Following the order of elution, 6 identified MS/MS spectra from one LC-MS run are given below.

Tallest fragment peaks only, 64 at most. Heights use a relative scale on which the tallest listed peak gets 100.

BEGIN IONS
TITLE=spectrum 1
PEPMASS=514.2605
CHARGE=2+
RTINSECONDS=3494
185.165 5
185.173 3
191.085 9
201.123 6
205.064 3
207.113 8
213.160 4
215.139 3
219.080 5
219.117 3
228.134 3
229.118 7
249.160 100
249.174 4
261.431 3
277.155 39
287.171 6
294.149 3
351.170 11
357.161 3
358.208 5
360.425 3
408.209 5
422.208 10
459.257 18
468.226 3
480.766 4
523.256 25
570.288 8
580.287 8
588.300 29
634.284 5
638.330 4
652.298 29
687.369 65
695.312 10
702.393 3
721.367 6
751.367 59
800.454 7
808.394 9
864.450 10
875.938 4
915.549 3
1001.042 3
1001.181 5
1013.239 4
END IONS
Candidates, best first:
* YLVETAGM(ox)K (confident, 99%)
Formula: C45H74N10O15S
Backbone bonds with an ion: 7 of 8
Annotated peaks: 249.160: a2, 687.369: y7-CH4SO, 751.367: y7, 277.155: b2, 588.300: b5-H2O, 652.298: y6, 523.256: y5, 459.257: y5-CH4SO, 351.170: y3, 864.450: y8, 422.208: y4, 800.454: y8-CH4SO, 229.118: internal-VE, 201.123: internal-VE-CO, 287.171: y3-CH4SO, 358.208: y4-CH4SO, 185.165: internal-LV-CO, 634.284: y6-H2O, 213.160: internal-LV, 294.149: y2, 205.064: internal-GM(ox)

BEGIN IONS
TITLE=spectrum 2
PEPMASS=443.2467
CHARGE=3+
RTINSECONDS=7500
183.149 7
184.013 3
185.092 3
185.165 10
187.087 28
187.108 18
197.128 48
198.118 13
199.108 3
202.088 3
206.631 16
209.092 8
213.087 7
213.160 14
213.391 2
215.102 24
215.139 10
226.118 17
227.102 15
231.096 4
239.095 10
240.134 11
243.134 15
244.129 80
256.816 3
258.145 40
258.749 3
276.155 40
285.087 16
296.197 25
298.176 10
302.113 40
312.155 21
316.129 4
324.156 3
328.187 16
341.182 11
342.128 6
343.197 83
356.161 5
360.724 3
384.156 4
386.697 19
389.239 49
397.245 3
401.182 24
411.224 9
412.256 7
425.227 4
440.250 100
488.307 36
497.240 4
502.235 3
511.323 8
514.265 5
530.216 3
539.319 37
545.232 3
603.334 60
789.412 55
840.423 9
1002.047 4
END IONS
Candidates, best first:
* KDPVVWDVLEK (confident, 99%)
Formula: C62H98N14O18
Backbone bonds with an ion: 8 of 10
Annotated peaks: 440.250: b4, 244.129: b2, 603.334: y5, 789.412: y6, 389.239: y3, 197.128: internal-PV, 258.145: y2-H2O, 302.113: internal-WD, 276.155: y2, 539.319: b5, 488.307: y4, 296.197: internal-PVV, 215.102: internal-DV, 401.182: internal-VWD, 312.155: internal-DPV, 386.697: y6-NH3++, 187.108: internal-DV-CO, 226.118: b2-H2O, 328.187: internal-DVL, 243.134: internal-LE, 227.102: b2-NH3, 213.160: internal-VL, 341.182: b3, 215.139: internal-LE-CO, 185.165: internal-VL-CO, 840.423: b7, 411.224: internal-DPVV, 511.323: a5, 412.256: a4, 213.087: internal-DP, 514.265: internal-WDVL, 324.156: b3-NH3, 185.092: internal-DP-CO

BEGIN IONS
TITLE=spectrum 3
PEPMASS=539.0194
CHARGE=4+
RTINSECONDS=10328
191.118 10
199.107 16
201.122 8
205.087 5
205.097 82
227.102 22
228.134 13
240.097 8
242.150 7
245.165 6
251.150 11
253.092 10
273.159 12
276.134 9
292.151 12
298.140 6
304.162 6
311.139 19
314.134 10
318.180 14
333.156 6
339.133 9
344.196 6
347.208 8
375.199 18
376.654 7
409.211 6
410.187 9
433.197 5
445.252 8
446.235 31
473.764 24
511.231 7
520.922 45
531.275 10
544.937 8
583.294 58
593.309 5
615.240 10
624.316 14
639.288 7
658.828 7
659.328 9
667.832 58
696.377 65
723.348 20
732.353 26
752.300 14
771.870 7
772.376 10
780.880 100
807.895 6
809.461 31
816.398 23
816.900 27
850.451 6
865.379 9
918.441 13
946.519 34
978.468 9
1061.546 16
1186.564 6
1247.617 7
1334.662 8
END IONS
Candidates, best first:
* FGLGFAPESWDHLLHAAER (confident, 99%)
Formula: C100H141N27O27
Backbone bonds with an ion: 15 of 18
Annotated peaks: 780.880: y13++, 205.097: b2, 696.377: y6, 667.832: y11++, 583.294: y5, 520.922: y13+++, 946.519: y8, 446.235: y4, 809.461: y7, 816.900: y14++ iso1, 732.353: y12++, 473.764: y8++, 816.398: y14++, 227.102: internal-PE, 723.348: y12-H2O++, 375.199: b4, 1061.546: y9, 199.107: internal-PE-CO, 752.300: internal-PESWDH, 624.316: y10++, 318.180: b3, 228.134: internal-GLG, 918.441: y16++, 292.151: y5++, 251.150: internal-HL, 531.275: y9++, 615.240: internal-PESWD, 314.134: internal-PES, 772.376: y13-H2O++ iso1, 253.092: internal-DH, 276.134: internal-GFA, 659.328: y11-H2O++ iso1, 347.208: a4, 1334.662: y11, 1247.617: y10, 771.870: y13-H2O++, 658.828: y11-H2O++, 304.162: y2, 298.140: internal-APE, 593.309: b6

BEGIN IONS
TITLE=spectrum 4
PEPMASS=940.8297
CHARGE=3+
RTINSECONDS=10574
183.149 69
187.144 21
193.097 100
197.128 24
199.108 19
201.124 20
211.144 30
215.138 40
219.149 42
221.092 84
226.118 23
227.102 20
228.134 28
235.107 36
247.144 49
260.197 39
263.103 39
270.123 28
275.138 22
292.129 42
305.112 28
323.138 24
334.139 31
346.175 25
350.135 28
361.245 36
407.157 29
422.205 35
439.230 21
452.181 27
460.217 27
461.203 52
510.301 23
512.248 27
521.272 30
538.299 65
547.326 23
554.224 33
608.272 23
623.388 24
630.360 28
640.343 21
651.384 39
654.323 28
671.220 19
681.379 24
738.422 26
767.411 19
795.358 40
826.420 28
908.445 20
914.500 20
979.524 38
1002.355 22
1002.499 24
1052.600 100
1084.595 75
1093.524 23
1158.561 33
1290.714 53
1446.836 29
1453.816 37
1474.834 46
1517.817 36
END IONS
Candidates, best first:
* GYADFVPLGGNVIPLRGTDAIM(ox)WTIK (probable, 90%)
Formula: C130H202N32O36S
Backbone bonds with an ion: 11 of 25
Annotated peaks: 193.097: a2, 1052.600: y20-CH4SO++, 221.092: b2, 1084.595: y20++, 538.299: internal-PLGGNV, 292.129: b3, 260.197: y2, 979.524: y18++, 1453.816: y13-CH4SO, 1517.817: y13, 361.245: y3, 554.224: b5, 334.139: internal-ADF, 407.157: b4, 350.135: internal-YAD, 228.134: internal-LGG, 630.360: y5-CH4SO, 547.326: y4, 439.230: internal-PLGGN, 640.343: internal-PLRGTD, 914.500: b18++

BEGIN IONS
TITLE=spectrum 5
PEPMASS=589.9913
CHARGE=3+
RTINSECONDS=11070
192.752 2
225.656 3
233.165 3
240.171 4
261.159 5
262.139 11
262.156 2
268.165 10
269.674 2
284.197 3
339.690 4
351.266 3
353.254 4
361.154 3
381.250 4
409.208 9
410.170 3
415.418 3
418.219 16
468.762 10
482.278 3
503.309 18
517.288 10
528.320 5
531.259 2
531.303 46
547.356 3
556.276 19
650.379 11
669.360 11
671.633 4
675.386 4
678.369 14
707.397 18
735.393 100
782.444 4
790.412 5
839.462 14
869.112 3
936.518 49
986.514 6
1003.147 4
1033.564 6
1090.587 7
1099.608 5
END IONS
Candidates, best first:
* RFNLFGPPGIIFFDK (confident, 99%)
Formula: C88H126N20O19
Backbone bonds with an ion: 11 of 14
Annotated peaks: 735.393: b6, 936.518: y8, 531.303: b4, 556.276: y4, 707.397: a6, 503.309: a4, 418.219: b3, 678.369: b5, 839.462: y7, 262.139: y2, 669.360: y5, 650.379: a5, 468.762: y8++, 517.288: y9++, 268.165: internal-PGI, 409.208: y3, 1090.587: y10, 986.514: b9, 1033.564: y9, 528.320: internal-PGIIF, 1099.608: b10, 261.159: internal-LF, 381.250: internal-PGII, 675.386: internal-PGIIFF, 339.690: b5++, 782.444: y6, 410.170: internal-FFD, 233.165: internal-LF-CO, 284.197: internal-GII

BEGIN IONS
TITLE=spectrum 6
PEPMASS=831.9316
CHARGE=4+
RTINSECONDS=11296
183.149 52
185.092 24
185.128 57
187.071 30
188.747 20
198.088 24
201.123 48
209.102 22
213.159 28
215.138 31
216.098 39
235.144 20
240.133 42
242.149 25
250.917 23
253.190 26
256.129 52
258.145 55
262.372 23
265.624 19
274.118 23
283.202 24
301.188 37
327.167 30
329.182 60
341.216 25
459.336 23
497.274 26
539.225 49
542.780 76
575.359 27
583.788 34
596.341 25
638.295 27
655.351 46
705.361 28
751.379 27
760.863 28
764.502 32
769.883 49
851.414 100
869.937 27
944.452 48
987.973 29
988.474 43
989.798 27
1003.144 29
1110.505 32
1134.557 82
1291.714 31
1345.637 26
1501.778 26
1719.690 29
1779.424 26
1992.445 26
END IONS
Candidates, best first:
* KVGVPILGLVENMSWYELPDGTRDYIFGR (probable, 90%)
Formula: C153H234N38O43S
Backbone bonds with an ion: 9 of 28
Annotated peaks: 851.414: y14++, 542.780: y9++, 769.883: y13++, 944.452: y15++, 655.351: y5, 988.474: y16++ iso1, 764.502: b8, 1110.505: y18++, 987.973: y16++, 705.361: y12++

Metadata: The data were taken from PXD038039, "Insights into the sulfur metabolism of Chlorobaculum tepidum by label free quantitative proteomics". Source organism: Chlorobaculum tepidum TLS. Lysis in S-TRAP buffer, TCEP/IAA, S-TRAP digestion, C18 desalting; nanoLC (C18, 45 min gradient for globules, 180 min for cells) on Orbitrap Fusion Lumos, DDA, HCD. Recorded for this sample: material: whole cell lysate; time: 20 hours post incubation. Cleaved with trypsin. Fragmentation used: HCD.